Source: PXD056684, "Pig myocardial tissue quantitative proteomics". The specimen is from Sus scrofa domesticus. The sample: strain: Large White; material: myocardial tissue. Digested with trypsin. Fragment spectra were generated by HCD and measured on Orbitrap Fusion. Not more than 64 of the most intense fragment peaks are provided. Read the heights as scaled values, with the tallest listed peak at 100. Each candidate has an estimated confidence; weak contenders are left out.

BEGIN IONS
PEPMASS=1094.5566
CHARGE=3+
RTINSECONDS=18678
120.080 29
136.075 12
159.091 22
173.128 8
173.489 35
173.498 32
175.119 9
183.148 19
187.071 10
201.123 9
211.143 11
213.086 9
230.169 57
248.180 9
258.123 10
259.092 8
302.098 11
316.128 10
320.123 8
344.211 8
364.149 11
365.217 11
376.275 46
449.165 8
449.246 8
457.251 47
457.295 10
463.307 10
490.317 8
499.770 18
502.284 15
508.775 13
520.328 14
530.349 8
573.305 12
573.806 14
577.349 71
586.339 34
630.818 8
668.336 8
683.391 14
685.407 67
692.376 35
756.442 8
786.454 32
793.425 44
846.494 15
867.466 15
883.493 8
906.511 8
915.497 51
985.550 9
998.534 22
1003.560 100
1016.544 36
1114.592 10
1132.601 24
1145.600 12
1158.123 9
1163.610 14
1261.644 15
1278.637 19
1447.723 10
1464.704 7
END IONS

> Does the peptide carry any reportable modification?
Yes, it bears a TMT 6/10/11-plex tag on the N-terminus and a TMT 6/10/11-plex tag on K26.

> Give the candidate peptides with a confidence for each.
(tmt)-NLEVTETFDGEVSLAWEEPLTDGGSK(tmt)
Confidence: 99%
Other possibilities: none

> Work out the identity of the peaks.
376.275 is y1, 463.307 is y2, 520.328 is y3, 577.349 is y4, 692.376 is y5, 793.425 is y6, 906.511 is y7, 1003.560 is y8, 502.284 is y8^2+, 1132.601 is y9, 1261.644 is y10, 1447.723 is y11, 344.211 is b1, 457.295 is b2, 586.339 is b3, 685.407 is b4, 786.454 is b5, 915.497 is b6, 1016.544 is b7, 1163.610 is b8, 1278.637 is b9, 1464.704 is b11, 985.550 is y8-18, 1114.592 is y9-18, 998.534 is b7-18, 1145.600 is b8-18, 173.128 is int(VT-28), 183.148 is int(PL-28), 187.071 is int(GE), 201.123 is int(VT), 211.143 is int(PL), 258.123 is int(AW), 259.092 is int(EE), 302.098 is int(DGE), 316.128 is int(WE), 320.123 is int(FDG), 364.149 is int(TFD), 449.165 is int(FDGE), 120.080 is immonium F, 159.091 is immonium W, 230.169 is whole tag